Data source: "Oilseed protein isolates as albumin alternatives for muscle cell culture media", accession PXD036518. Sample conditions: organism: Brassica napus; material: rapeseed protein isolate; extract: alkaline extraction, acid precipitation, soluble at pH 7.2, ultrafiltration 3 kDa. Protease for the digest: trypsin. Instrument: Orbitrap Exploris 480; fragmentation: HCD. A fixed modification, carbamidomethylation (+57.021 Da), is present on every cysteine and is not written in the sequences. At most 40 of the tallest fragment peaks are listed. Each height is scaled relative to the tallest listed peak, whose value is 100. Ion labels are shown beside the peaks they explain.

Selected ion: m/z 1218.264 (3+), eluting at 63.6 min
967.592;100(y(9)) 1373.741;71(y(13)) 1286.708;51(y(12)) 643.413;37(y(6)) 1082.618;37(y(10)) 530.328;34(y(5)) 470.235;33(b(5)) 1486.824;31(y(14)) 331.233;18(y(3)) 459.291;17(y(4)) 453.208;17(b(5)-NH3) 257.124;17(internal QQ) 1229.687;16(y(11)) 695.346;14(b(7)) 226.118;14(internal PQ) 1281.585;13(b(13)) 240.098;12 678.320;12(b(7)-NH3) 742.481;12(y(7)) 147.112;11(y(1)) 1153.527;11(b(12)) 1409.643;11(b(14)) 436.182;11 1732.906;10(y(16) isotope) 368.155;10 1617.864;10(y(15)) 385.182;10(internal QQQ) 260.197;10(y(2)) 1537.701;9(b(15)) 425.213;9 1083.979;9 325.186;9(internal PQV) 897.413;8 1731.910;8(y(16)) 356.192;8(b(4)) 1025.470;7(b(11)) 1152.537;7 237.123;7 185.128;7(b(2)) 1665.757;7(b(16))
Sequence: LAGNNPQGGSQ[Deamidated]QQQQQQQNMLSGFDPQVLAQALK
Est. probability: 50%
Other contenders: LAGNNPQGGSQQQ[Deamidated]QQQQQNMLSGFDPQVLAQALK (20%); LAGNNPQGGSQQ[Deamidated]QQQQQQNMLSGFDPQVLAQALK (10%); LAGNNPQ[Deamidated]GGSQQQQQQQQNMLSGFDPQVLAQALK (10%)
Same sequence; the site is what is uncertain.
Neutral mass: 3651.770 Da